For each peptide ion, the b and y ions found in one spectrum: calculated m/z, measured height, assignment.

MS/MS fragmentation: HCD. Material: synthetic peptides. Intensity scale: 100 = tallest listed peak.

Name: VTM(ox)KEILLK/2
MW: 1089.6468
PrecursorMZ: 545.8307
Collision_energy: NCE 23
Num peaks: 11
147.113 41 y1
201.123 28 b2
260.197 19 y2
445.773 45 y7^2
496.296 100 y8^2
615.408 14 y5
718.380 14 b6
743.503 18 y6
831.464 33 b7
890.538 31 y7
944.549 33 b8

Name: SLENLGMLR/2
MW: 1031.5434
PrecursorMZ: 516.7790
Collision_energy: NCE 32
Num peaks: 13
175.119 17 y1
201.123 51 b2
288.203 15 y2
295.178 1 y5^2
330.166 7 b3
419.243 10 y3
444.209 4 b4
476.265 87 y4
557.293 5 b5
589.349 29 y5
703.392 64 y6
832.435 100 y7
945.519 1 y8

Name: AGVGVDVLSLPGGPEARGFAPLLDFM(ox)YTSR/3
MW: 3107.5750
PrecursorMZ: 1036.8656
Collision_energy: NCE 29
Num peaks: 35
129.066 1 b2
175.119 4 y1
228.134 14 b3
262.151 2 y2
285.156 49 b4
337.152 1 y5^2
363.199 1 y3
384.224 26 b5
499.251 42 b6
526.262 2 y4
598.320 27 b7
629.810 4 y10^2
673.297 1 y5
711.404 15 b8
798.436 7 b9
820.366 14 y6
845.424 1 y14^2
880.943 5 y15^2
911.520 4 b10
925.992 1 b20^2
935.393 2 y7
993.991 2 y17^2
1022.501 3 y18^2
1048.477 1 y8
1051.012 4 y19^2
1099.539 100 y20^2
1156.081 13 y21^2
1199.597 36 y22^2
1256.139 24 y23^2
1258.614 4 y10
1305.673 6 y24^2
1329.651 1 y11
1363.186 12 y25^2
1441.231 1 y27^2
1533.741 1 y13

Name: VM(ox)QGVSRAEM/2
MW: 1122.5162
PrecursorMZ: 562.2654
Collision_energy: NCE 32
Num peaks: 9
150.058 11 y1
247.111 18 b2
432.191 3 b4
512.731 8 y9^2
593.271 26 y5
692.340 12 y6
749.361 57 y7
877.420 100 y8
1024.455 6 y9

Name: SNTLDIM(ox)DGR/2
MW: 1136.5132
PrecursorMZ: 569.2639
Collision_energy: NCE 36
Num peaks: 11
175.119 7 y1
202.082 78 b2
232.140 79 y2
303.130 38 b3
347.167 15 y3
494.203 28 y4
531.241 3 b5
607.287 46 y5
722.314 100 y6
835.398 37 y7
936.445 20 y8

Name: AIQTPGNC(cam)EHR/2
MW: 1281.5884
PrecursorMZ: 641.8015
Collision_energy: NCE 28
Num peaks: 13
175.119 7 y1
185.128 9 b2
312.178 4 y2
313.187 24 b3
414.235 15 b4
435.188 24 y7^2
485.712 10 y8^2
549.741 17 y9^2
772.315 4 y6
869.368 100 y7
970.416 32 y8
971.425 15 b9
1098.474 11 y9

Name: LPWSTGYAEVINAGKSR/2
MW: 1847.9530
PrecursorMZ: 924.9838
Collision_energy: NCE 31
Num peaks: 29
175.119 8 y1
211.144 35 b2
262.151 7 y2
390.246 3 y3
397.223 22 b3
447.267 13 y4
484.255 15 b4
518.305 9 y5
585.303 8 b5
632.347 25 y6
632.836 3 y12^2
642.325 7 b6
683.360 9 y13^2
726.876 14 y14^2
745.432 28 y7
805.388 7 b7
819.915 23 y15^2
844.500 27 y8
868.442 100 y16^2
876.425 8 b8
973.543 29 y9
1005.468 7 b9
1044.580 54 y10
1104.536 9 b10
1207.643 29 y11
1264.664 53 y12
1365.712 30 y13
1452.744 41 y14
1638.823 20 y15